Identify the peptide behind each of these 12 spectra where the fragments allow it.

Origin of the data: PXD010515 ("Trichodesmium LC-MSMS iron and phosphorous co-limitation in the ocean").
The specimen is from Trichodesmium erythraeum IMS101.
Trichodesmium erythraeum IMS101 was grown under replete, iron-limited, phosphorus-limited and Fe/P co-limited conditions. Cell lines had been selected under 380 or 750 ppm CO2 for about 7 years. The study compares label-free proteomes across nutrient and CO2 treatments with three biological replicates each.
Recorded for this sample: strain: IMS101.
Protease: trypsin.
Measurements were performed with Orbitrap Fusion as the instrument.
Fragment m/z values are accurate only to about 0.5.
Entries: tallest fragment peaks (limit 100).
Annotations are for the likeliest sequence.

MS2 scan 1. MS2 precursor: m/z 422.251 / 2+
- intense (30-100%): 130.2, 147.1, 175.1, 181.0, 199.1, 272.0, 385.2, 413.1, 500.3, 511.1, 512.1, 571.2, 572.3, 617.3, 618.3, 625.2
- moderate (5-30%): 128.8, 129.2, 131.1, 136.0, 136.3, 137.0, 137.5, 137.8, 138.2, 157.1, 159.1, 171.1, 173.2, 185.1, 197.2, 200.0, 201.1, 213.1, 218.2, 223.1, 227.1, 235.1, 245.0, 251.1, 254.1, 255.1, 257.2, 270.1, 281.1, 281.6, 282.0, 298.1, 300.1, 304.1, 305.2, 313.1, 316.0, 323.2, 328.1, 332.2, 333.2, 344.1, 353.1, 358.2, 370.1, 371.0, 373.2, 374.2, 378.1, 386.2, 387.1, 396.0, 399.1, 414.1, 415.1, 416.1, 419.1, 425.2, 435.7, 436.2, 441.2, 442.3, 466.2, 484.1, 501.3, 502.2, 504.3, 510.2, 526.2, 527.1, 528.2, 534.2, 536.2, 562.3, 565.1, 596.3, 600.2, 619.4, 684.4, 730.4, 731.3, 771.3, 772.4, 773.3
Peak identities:
175.1  y1
373.2  y3
502.2  y4
617.3  y5
730.4  y6
227.1  b2
199.1  a2
413.1  precursor-H2O^2+
618.3  y5 M+1
Rank 1: LLDEVVR - 45%; GDVLAIQK - 5%
The fragments do not clearly separate these candidates.

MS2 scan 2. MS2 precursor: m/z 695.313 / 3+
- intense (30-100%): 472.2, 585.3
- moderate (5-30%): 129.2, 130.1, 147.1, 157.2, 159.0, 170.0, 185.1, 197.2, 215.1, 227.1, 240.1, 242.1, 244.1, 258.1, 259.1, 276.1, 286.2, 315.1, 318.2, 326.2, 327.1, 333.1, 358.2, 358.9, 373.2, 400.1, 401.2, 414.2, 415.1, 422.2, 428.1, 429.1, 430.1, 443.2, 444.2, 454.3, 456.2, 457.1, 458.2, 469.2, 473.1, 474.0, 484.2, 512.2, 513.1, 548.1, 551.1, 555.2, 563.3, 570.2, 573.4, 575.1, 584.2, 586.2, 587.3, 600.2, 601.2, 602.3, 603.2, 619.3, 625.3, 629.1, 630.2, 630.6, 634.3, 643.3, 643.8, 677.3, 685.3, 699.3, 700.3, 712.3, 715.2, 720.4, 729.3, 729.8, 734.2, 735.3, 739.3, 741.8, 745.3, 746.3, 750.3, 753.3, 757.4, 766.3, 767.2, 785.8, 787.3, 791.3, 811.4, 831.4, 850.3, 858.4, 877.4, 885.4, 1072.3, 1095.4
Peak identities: -
Rank 1: unassigned

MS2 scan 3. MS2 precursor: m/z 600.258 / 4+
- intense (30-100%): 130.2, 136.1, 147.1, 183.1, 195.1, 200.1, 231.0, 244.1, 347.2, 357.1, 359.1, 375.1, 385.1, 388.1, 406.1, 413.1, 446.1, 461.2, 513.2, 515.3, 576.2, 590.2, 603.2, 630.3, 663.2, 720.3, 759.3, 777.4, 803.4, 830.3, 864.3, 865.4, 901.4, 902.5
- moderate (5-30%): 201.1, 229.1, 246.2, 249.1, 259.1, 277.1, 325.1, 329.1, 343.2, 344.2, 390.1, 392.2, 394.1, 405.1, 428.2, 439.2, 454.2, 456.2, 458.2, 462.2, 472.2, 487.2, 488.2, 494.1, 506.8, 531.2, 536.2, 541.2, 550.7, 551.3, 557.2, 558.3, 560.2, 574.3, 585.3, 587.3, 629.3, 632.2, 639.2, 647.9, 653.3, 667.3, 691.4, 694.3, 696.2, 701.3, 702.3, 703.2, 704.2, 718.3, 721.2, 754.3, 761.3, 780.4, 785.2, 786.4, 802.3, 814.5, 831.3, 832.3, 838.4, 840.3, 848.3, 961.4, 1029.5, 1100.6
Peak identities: -
Rank 1: unidentified

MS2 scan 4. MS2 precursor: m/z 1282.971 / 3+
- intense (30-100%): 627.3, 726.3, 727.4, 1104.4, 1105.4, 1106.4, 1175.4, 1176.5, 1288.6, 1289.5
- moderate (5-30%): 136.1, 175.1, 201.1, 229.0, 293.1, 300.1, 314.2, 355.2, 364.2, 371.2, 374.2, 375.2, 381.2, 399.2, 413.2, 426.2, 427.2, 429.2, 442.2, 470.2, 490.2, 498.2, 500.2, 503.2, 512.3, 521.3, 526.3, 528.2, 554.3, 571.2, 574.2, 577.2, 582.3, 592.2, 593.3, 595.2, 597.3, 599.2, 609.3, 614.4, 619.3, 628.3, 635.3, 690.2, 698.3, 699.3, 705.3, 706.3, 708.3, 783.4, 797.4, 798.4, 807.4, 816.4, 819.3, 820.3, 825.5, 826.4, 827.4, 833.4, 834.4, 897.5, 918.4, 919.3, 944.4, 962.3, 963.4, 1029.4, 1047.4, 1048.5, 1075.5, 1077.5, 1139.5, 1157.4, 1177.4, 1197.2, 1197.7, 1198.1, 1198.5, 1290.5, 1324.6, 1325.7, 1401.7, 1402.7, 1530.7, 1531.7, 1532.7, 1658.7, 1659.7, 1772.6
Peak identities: -
Rank 1: unidentified

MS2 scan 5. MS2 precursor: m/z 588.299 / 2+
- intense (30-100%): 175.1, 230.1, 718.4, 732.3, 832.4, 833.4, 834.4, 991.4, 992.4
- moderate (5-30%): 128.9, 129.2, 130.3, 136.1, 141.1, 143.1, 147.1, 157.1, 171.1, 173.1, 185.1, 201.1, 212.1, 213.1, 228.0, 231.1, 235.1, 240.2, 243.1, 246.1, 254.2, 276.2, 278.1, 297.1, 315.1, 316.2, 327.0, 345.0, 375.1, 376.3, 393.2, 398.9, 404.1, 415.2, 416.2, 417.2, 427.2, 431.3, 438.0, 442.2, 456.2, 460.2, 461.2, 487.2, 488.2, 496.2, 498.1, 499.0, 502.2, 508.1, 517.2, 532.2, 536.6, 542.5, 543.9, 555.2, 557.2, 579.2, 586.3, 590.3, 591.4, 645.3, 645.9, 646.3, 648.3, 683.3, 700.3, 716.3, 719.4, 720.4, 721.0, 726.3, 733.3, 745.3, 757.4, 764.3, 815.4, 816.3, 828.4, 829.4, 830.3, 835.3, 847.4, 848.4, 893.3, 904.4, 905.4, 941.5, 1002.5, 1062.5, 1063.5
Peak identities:
147.1  y1
375.1  y3
834.4  y7
1062.5  y9
243.1  b2
579.2  precursor-H2O^2+
835.3  y7 M+1
1063.5  y9 M+1
Rank 1: LEVDKESNNK - 80%

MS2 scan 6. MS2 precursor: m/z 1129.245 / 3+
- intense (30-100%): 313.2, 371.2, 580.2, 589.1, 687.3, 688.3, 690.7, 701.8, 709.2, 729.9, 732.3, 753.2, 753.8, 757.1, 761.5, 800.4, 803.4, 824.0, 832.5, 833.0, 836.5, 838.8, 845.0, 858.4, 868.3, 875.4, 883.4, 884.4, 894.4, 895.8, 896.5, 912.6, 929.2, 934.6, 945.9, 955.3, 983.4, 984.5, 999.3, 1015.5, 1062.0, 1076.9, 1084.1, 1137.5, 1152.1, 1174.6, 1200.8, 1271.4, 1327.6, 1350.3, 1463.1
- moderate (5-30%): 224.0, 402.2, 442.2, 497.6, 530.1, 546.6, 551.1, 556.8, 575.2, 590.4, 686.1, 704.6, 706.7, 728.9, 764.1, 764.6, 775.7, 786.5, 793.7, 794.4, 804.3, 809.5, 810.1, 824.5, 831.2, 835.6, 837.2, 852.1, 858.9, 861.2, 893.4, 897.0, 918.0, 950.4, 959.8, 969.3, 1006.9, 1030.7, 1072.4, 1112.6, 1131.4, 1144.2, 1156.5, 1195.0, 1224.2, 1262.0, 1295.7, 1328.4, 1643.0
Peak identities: -
Rank 1: unknown

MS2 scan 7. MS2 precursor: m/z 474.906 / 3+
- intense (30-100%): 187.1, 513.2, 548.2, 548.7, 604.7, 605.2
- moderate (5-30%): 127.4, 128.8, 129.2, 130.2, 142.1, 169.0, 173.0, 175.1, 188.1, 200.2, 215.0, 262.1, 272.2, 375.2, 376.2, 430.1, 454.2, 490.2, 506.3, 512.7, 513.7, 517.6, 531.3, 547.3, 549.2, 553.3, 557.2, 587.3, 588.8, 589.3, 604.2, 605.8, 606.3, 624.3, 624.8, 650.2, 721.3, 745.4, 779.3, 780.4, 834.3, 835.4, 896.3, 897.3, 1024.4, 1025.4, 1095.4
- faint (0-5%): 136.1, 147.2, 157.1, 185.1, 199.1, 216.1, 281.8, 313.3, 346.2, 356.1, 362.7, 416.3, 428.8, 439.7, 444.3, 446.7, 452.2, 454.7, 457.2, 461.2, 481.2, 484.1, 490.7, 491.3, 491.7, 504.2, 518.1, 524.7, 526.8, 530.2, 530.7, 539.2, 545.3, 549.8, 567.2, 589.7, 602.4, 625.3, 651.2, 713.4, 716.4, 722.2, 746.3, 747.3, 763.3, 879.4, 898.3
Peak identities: -
Rank 1: unknown

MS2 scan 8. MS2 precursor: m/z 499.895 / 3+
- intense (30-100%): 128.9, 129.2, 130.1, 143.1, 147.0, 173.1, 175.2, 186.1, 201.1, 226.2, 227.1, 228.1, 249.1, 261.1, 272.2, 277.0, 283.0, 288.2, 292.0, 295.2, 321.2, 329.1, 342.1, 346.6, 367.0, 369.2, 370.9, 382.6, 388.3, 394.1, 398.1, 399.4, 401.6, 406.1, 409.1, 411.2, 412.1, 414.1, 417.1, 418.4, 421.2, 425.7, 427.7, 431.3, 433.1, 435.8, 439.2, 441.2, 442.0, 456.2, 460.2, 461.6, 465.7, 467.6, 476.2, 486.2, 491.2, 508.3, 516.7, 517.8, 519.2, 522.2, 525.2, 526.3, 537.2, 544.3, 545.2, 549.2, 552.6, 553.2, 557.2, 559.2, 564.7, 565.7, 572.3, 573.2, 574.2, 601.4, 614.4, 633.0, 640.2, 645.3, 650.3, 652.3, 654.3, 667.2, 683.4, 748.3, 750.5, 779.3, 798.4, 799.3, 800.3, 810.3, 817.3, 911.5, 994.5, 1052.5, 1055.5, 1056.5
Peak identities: -
Rank 1: not identified

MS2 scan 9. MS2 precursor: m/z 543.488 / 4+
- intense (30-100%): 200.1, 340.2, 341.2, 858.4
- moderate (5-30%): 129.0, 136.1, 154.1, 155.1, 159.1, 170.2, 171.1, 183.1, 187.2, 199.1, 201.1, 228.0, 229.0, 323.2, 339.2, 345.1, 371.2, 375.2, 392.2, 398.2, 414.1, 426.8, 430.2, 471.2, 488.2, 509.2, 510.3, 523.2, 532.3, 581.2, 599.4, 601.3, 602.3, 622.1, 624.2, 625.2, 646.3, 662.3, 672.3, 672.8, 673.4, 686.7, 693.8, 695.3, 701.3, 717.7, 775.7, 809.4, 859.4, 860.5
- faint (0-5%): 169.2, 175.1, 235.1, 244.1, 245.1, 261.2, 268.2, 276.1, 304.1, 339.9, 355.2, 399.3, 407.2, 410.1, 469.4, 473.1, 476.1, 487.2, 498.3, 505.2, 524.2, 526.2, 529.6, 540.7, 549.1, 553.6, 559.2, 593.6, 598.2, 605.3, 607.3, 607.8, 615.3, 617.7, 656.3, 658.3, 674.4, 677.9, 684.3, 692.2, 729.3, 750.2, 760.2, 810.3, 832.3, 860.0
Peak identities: -
Rank 1: no peptide assigned

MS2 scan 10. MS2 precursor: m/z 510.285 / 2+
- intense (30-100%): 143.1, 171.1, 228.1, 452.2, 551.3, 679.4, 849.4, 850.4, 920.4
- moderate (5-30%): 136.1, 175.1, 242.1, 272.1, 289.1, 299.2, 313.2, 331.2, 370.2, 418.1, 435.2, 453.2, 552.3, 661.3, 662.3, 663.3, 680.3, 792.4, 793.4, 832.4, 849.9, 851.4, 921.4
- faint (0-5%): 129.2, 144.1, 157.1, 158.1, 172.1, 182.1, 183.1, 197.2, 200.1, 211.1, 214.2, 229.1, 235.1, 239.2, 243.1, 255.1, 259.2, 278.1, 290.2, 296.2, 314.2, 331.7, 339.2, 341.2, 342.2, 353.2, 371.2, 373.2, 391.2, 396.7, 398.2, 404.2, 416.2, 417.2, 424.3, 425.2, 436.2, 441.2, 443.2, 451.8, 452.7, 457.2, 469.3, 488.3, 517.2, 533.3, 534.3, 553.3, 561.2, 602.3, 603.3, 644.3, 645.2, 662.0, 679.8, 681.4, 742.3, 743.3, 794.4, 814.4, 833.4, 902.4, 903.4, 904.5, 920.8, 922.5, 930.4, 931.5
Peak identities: -
Rank 1: no confident match

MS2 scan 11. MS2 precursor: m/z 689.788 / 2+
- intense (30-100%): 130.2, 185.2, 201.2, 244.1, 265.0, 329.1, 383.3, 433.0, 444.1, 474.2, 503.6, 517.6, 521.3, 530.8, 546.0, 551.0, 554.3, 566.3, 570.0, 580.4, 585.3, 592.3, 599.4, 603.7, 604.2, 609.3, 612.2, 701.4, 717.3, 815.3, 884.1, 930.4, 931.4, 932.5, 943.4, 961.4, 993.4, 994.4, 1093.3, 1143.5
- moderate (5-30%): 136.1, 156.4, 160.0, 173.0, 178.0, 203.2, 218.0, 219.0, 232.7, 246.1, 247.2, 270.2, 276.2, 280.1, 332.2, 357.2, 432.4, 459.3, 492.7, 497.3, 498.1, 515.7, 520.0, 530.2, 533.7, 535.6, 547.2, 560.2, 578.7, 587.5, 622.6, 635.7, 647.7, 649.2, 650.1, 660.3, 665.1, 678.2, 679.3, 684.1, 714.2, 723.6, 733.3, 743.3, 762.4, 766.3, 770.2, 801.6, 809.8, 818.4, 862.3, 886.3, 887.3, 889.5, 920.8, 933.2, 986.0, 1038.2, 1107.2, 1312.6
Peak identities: -
Rank 1: unidentified

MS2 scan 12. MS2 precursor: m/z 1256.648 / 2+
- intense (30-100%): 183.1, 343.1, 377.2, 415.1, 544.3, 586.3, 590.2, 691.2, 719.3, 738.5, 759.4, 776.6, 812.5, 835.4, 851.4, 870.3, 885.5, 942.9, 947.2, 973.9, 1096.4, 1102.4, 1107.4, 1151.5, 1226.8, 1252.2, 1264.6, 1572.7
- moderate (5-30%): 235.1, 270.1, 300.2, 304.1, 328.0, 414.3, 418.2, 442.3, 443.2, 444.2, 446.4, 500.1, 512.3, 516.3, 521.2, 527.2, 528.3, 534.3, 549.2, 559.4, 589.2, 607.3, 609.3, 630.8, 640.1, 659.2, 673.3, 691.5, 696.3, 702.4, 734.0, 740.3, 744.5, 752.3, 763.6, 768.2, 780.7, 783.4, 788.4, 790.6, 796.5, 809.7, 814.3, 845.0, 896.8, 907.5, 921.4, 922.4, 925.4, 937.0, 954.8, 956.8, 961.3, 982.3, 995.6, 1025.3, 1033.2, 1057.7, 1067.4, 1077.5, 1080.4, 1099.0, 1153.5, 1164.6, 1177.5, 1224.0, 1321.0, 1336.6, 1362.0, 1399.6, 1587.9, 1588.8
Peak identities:
418.2  y4
788.4  y8
1151.5  y11
1264.6  y12
1587.9  y15
851.4  y16^2+
235.1  b2
925.4  b8
907.5  b8-H2O
1588.8  y15 M+1
Rank 1: YAYPSDDLPLLIFTDTVGLGDVK - 75%